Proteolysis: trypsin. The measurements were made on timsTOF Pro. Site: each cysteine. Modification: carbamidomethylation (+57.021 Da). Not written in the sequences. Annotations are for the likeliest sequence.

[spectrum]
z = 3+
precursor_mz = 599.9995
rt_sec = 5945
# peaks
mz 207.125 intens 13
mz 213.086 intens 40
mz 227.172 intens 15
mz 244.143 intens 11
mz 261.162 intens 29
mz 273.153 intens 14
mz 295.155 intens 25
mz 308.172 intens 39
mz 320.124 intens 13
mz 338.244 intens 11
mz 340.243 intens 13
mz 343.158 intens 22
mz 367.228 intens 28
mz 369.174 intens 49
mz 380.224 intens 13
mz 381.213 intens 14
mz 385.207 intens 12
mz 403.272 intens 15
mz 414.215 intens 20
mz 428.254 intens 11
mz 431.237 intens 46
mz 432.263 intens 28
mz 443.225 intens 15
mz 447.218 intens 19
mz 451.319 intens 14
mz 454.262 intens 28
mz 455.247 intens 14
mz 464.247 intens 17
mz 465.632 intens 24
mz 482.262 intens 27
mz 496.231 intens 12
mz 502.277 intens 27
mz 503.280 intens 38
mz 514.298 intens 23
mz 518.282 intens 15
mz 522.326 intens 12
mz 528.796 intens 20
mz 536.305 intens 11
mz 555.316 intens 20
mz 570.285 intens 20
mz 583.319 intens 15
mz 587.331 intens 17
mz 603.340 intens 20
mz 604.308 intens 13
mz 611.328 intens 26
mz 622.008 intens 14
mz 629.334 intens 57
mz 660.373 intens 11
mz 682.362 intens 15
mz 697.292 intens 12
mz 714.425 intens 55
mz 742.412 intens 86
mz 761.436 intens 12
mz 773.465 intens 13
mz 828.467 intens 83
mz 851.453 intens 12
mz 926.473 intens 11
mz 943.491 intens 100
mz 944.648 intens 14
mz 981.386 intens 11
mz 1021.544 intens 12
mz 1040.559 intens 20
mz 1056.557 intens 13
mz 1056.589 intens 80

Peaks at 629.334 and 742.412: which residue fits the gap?
The gap comes to 113.078. The residue that fits is leucine or isoleucine (L/I), residue mass 113.084.

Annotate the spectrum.
213.086 -> b2, 308.172 -> int. VAH, 343.158 -> int. LDN, 369.174 -> b4, 414.215 -> y3-NH3, 431.237 -> y3, 454.262 -> a5, 464.247 -> b5-H2O, 482.262 -> b5, 502.277 -> y4, 514.298 -> int. PVGLF, 528.796 -> y9++, 611.328 -> b6-H2O, 629.334 -> b6, 714.425 -> y6, 742.412 -> b7, 828.467 -> y7, 926.473 -> y8-NH3, 943.491 -> y8, 1056.589 -> y9

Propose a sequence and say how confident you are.
DPVGLFLLDNIVAHFK
Confidence: very high, 99%

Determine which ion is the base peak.
m/z 943.491 = y8; the last 8 residues (DNIVAHFK), charge 1+.

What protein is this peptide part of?
Plasma retinol-binding protein II (LOC113056373, A0A6P6L332, Carassius auratus), residues 57 to 72.